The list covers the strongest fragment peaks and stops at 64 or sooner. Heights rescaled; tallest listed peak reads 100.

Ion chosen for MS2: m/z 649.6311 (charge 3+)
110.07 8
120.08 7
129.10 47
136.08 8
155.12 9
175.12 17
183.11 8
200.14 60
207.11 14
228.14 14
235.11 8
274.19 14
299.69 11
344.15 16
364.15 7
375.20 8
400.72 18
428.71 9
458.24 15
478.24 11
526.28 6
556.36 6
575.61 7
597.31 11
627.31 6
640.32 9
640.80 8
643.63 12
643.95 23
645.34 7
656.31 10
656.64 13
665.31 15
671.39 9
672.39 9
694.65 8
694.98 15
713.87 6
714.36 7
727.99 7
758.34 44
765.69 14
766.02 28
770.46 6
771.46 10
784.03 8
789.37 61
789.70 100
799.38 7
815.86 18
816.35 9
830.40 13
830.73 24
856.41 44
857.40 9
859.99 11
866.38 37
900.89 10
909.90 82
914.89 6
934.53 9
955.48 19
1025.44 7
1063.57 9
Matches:
#1 KSTDGEGSSSFDRWTMR 90%
Mods: none; Chemical formula: C80H123N25O30S; Theoretical neutral mass: 1945.8588 Da; Error: +6.5 ppm; Bond coverage: 7 of 16; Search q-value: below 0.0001; Organism: Methanococcus maripaludis; Neutral mass: 1945.871 Da
Marked peaks: {"120.08": "imm F", "175.12": "y1+", "375.20": "y5++", "643.63": "precursor-H2O+++", "643.95": "precursor-NH3+++", "656.31": "y11-H2O++", "665.31": "y11++", "758.34": "y13++", "815.86": "y14++", "866.38": "y15++", "900.89": "y16-H2O++", "909.90": "y16++"}

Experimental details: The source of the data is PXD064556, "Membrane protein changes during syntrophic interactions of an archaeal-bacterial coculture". The study's record names Nitratidesulfovibrio vulgaris str. Hildenborough and Methanococcus maripaludis S2. The sample: material: whole cells; medium: CCMA medium, anaerobic, 37 °C; time: stationary phase. Proteins were subjected to digestion with trypsin. Instrument: Orbitrap Exploris 480 (fragmentation by HCD).